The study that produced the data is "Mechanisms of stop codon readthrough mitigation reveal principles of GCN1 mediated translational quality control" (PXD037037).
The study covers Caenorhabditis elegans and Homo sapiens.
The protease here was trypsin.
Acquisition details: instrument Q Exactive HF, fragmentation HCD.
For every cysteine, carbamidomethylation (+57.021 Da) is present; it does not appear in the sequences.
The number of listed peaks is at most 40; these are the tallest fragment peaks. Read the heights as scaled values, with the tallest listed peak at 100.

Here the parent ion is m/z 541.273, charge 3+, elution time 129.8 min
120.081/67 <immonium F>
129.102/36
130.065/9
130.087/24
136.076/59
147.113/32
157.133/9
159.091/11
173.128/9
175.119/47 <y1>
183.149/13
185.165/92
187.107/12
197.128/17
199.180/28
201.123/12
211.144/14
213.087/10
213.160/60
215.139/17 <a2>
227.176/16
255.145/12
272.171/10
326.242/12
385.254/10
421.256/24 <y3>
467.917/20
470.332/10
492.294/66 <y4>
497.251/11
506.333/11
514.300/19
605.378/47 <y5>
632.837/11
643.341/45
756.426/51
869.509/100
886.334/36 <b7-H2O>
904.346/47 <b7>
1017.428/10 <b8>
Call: ELDRCDDILAFVR
Posterior probability: 99%
Modified residues: only the fixed ones; Elemental formula: C69H112N20O23S; Share of listed intensity explained: 32%; Cleavages seen: 5 of 12; Organism: Caenorhabditis elegans; Neutral mass: 1620.797 Da; Order taken from the database: E1-D7, F11-V12
Probable co-eluting peptide: VILLEELPR, 2+, precursor 541.34. Ions: b2 213.16, y2 272.17, b3 326.24, y3 385.25, y4 514.30, y5 643.34, y6 756.43, y7 869.51